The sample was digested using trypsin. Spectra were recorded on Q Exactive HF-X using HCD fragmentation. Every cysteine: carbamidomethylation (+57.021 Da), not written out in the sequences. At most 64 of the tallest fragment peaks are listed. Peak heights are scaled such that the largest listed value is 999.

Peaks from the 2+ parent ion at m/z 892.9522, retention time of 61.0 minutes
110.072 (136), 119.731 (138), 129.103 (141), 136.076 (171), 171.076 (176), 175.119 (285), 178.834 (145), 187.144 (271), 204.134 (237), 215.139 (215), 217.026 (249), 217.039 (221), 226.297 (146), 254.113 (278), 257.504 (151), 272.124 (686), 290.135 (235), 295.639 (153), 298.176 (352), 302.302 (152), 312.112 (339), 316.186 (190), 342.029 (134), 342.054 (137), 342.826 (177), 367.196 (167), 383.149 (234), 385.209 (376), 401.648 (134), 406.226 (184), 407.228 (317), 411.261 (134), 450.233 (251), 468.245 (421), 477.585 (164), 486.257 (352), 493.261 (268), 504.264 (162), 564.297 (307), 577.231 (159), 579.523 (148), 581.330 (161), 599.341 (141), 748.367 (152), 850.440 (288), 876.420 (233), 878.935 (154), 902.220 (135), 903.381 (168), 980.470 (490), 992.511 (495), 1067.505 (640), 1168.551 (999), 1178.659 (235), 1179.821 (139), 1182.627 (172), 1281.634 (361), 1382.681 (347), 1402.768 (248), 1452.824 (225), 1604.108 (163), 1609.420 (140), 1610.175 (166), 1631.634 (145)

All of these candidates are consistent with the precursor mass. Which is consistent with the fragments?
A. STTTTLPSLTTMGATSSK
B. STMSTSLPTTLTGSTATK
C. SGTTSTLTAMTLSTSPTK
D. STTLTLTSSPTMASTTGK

STTLTLTSSPTMASTTGK, choice D.

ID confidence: firm, 99%
Peak labels: 129.103 -> y1-H2O+, 171.076 -> b2-H2O+, 204.134 -> y2+, 272.124 -> b3-H2O+, 290.135 -> b3+, 298.176 -> int(TTL-H2O), 316.186 -> int(TTL), 385.209 -> b4-H2O+, 406.226 -> y4+, 486.257 -> b5-H2O+, 493.261 -> y5+, 504.264 -> b5+, 564.297 -> y6+, 599.341 -> b6-H2O+, 980.470 -> y10+, 1067.505 -> y11+, 1168.551 -> y12+, 1281.634 -> y13+, 1382.681 -> y14+